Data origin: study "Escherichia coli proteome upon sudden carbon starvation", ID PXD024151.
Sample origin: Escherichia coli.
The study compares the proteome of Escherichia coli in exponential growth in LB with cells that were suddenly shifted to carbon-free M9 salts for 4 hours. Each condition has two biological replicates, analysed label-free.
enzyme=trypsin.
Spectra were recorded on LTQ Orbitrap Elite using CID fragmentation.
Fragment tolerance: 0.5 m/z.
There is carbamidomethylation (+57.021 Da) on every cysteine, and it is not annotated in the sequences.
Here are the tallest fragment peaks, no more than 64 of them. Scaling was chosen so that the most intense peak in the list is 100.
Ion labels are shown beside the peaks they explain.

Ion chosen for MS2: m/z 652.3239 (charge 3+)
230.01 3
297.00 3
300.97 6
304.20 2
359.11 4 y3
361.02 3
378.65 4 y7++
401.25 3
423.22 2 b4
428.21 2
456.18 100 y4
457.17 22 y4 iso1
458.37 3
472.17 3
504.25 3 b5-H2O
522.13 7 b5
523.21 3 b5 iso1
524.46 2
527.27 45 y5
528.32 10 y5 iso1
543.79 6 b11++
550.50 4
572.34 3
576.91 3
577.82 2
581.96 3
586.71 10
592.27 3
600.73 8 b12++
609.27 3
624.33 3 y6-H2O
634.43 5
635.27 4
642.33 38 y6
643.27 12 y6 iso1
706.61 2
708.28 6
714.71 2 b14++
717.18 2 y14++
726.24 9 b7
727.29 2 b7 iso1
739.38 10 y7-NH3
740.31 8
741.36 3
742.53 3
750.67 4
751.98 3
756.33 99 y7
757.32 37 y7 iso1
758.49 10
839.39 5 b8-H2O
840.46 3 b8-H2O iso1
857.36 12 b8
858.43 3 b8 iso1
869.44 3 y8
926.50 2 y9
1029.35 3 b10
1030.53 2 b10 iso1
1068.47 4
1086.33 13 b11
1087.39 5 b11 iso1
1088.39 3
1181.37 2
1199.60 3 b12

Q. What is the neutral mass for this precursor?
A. Subtract 1.00728 from the m/z and multiply the result by 3: 1953.950 Da.

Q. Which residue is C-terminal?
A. R, arginine.

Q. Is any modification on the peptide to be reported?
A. None to report.

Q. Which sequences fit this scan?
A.
#1 EGHVVGFMGDGINDAPALR, probability 99%

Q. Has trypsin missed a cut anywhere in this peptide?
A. Zero.

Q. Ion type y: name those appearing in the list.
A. y3, y4, y5, y6, y7, y8, y9 and y14.